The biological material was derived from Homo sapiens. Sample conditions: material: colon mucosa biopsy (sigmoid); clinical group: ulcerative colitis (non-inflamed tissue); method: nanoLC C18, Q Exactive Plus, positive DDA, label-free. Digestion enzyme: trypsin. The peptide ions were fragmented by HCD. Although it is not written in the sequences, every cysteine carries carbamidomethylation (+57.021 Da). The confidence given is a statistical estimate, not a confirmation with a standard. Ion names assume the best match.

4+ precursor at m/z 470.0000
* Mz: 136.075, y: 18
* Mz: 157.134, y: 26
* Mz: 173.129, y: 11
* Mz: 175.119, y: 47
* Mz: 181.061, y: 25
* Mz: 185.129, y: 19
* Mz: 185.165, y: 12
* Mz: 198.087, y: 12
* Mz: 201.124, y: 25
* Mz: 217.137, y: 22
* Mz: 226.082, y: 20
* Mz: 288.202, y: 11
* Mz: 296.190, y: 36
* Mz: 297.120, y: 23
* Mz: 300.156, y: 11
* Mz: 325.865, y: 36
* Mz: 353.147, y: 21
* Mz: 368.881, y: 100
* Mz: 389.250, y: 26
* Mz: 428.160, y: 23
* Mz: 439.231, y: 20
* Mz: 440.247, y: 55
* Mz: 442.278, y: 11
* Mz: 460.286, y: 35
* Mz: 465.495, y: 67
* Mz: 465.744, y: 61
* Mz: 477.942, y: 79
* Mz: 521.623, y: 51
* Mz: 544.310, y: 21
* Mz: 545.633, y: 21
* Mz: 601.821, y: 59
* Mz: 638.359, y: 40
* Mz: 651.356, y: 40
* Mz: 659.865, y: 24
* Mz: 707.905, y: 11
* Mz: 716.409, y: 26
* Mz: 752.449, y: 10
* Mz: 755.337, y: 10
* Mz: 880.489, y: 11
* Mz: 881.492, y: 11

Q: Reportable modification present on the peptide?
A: None to report.

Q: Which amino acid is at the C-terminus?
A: R (arginine).

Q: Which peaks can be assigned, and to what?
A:
* 175.119 = y1
* 296.190 = y4(2+)
* 325.865 = y7(3+)
* 368.881 = y8(3+)
* 659.865 = y10(2+)
* 440.247 = y10(3+)
* 716.409 = y11(2+)
* 477.942 = y11(3+)
* 521.623 = y12(3+)
* 544.310 = y8-NH3(2+)
* 601.821 = y9-NH3(2+)
* 651.356 = y10-NH3(2+)
* 226.082 = b2-H2O
* 297.120 = b3-H2O
* 428.160 = b4-H2O
* 755.337 = b7-H2O
* 465.495 = precursor-H2O(4+)
* 465.744 = precursor-NH3(4+)

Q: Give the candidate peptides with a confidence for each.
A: QDAMLVDELRDRLFR
Conf.: 0.99

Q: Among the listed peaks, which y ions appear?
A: y1, y4, y7, y8, y10, y11 and y12.